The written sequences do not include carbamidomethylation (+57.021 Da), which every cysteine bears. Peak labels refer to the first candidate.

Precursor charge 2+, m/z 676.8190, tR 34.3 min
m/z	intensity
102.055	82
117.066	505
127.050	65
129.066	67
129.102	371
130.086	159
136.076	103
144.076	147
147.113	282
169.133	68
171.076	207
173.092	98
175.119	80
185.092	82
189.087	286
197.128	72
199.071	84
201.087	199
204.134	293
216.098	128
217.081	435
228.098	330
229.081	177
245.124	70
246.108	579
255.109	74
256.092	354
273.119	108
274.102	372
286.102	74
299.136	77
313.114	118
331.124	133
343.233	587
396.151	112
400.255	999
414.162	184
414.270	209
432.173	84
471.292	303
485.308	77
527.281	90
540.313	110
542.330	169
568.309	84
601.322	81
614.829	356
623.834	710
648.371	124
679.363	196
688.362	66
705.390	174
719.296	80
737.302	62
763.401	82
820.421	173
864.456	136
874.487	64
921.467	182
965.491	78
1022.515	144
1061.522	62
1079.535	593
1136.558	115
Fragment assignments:
* 136.076 = imm. Y
* 169.133 = internal-PV-CO
* 189.087 = a2
* 197.128 = internal-PV
* 199.071 = b2-H2O
* 204.134 = y2
* 216.098 = internal-GGT
* 217.081 = b2
* 246.108 = a3
* 256.092 = b3-H2O
* 274.102 = b3
* 313.114 = b4-H2O
* 331.124 = b4
* 400.255 = y4
* 414.162 = b5-H2O
* 432.173 = b5
* 471.292 = y5
* 542.330 = y6
* 688.362 = y7-NH3
* 705.390 = y7
* 820.421 = y8
* 921.467 = y9
* 1022.515 = y10
* 1061.522 = y11-H2O
* 1079.535 = y11
* 1136.558 = y12
Hits:
1. TDGGTTDYAAPVKG: 99%
Modified residues: none; Chemical formula: C57H89N15O23; Theoretical neutral mass: 1351.6256 Da; Mass error: -1.6 ppm; Matched intensity: 49%; Cleavages seen: 10 of 13; From protein: Immunoglobulin heavy variable 3-15 (IGHV3-15, A0A0B4J1V0); Position in protein: 74-87; Taxon: Homo sapiens; Order taken from the database: T1-D2, P11-V12, K13-G14

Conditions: The sample was obtained from Homo sapiens. Sample conditions: material: serum antibodies; extract: desmoglein affinity column unbound fraction; method: LC-MS/MS, Q Exactive Plus. These are HCD spectra.